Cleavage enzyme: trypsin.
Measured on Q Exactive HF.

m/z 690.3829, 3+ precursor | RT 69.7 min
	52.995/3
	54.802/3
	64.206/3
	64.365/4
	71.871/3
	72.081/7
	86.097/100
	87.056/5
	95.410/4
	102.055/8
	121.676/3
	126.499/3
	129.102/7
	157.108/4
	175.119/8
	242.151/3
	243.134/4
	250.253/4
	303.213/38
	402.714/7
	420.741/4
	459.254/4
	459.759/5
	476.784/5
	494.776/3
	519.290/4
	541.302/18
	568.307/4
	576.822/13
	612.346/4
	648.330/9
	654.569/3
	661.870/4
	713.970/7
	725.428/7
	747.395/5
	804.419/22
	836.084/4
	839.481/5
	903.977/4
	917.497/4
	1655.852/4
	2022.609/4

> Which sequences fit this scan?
{"RPVTTGLNLEAIGVETDKR": "firm, 99%"}

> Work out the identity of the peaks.
* 86.097 = Imm-L/I
* 303.213 = y2+
* 804.419 = y7+
* 541.302 = b10++
* 576.822 = b11++
* 648.330 = y5+
* 175.119 = y1+
* 102.055 = Imm-E
* 402.714 = y7++
* 72.081 = Imm-V
* 725.428 = b7+
* 839.481 = b8+
* 476.784 = b9++
* 747.395 = y6+
* 87.056 = Imm-N
* 459.759 = y8++ iso1
* 459.254 = y8++
* 157.108 = y1-H2O+
* 243.134 = internal LE
* 661.870 = b13++
* 917.497 = y8+
* 568.307 = b11-NH3++
* 519.290 = y4+
* 612.346 = b6+
* 494.776 = y9++
* 242.151 = internal AIG

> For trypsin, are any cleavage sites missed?
The number of missed sites is 1: after K18.